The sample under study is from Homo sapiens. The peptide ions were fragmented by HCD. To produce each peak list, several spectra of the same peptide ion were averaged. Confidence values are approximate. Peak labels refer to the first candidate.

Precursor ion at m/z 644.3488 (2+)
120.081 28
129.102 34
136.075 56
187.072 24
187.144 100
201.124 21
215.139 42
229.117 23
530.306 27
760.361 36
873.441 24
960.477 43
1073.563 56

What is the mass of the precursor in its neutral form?
The calculation (m/z − 1.00728) × 2 returns 1286.683 Da.

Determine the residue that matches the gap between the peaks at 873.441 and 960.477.
The gap is 87.036, which matches serine (S), residue mass 87.032.

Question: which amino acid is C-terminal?
Arginine (R)

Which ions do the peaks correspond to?
a(2) (187.144), LS internal (201.124), b(2) (215.139), ID internal (229.117), y(4) (530.306), y(6) (760.361), y(7) (873.441), y(8) (960.477), y(9) (1073.563)

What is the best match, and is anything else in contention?
TILSIDDNLQR, secure, 99%

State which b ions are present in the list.
b2.